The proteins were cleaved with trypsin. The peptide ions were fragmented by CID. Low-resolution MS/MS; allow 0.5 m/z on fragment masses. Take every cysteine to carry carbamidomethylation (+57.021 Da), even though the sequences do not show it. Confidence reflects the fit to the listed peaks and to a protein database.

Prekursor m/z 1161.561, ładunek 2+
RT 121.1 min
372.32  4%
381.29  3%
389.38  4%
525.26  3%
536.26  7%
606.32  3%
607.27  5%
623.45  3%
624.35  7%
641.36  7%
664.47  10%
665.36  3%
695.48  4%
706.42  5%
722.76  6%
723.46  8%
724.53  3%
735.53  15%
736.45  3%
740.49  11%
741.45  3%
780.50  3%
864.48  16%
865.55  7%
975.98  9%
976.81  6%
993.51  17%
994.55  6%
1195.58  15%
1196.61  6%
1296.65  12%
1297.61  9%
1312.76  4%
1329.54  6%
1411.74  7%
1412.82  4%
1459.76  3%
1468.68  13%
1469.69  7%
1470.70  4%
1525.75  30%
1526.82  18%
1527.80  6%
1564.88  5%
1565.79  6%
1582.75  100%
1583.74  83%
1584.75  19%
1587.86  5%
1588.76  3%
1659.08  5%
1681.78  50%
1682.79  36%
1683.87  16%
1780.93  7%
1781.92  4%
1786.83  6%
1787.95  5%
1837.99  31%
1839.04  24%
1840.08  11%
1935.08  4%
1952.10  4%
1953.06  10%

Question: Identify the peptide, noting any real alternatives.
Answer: NQEIGVVGGGDTAMEEAQFLTR, probability 99%

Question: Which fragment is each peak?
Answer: y3 389.38; b5-17 525.26; y4 536.26; b6-18 623.45; b6-17 624.35; b6 641.36; y5 664.47; y5+i 665.36; y12^2 706.42; b7-17 723.46; b7-17+i 724.53; y6 735.53; y6+i 736.45; b7 740.49; b7+i 741.45; b8-17 780.50; y7 864.48; y7+i 865.55; y19^2 975.98; y8 993.51; y8+i 994.55; y10 1195.58; y10+i 1196.61; y11 1296.65; y11+i 1297.61; b14-17 1312.76; b14 1329.54; y12 1411.74; y12+i 1412.82; y13 1468.68; y13+i 1469.69; y14 1525.75; y14+i 1526.82; y15-18 1564.88; y15-17 1565.79; y15 1582.75; y15+i 1583.74; b16 1587.86; b16+i 1588.76; y16 1681.78; y16+i 1682.79; y17 1780.93; y17+i 1781.92; b18 1786.83; b18+i 1787.95; y18 1837.99; y18+i 1839.04

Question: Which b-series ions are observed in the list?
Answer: b6, b7, b14, b16 and b18.

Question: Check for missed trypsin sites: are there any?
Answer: Count: 0.

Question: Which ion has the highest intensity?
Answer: m/z 1582.75 corresponds to y15, i.e. the last 15 residues (GGGDTAMEEAQFLTR), charge 1+.

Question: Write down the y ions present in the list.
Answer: y3, y4, y5, y6, y7, y8, y10, y11, y12, y13, y14, y15, y16, y17, y18 and y19.